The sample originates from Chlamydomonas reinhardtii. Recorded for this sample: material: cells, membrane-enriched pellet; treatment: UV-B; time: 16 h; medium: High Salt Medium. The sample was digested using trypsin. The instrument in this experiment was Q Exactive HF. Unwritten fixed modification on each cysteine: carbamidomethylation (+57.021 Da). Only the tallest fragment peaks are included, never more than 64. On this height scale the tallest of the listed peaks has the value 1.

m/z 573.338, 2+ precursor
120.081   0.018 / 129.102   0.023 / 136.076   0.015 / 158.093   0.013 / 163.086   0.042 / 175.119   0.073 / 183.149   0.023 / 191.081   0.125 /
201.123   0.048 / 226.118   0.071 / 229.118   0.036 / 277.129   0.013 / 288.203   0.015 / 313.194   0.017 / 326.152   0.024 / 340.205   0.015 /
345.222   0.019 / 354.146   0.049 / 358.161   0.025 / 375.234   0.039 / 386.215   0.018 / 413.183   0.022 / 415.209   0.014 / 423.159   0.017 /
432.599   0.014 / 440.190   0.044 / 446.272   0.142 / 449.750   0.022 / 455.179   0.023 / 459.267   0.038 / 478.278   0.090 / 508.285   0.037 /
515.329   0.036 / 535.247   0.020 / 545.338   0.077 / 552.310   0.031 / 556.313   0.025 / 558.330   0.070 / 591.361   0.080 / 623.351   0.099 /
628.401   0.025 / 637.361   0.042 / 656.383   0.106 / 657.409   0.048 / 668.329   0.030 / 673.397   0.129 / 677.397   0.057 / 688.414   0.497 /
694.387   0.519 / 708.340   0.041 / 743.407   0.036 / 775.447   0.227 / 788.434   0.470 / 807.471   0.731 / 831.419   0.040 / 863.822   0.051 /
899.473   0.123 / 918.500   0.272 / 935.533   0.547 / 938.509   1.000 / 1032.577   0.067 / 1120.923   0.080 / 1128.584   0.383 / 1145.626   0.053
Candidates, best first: {"LPQLAATIYR": 0.99}
Backbone bonds with an ion: 7 of 9; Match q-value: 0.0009; Precursor neutral mass: 1144.661 Da
What each peak is:
  136.076 imm(Y)
  158.093 y_1-NH3
  175.119 y_1
  183.149 a_2
  459.267 y_8-H2O++
  508.285 y_9-NH3++
  552.310 y_4
  623.351 y_5
  677.397 b_7-H2O
  694.387 y_6
  807.471 y_7
  918.500 y_8-NH3
  935.533 y_8
  1032.577 y_9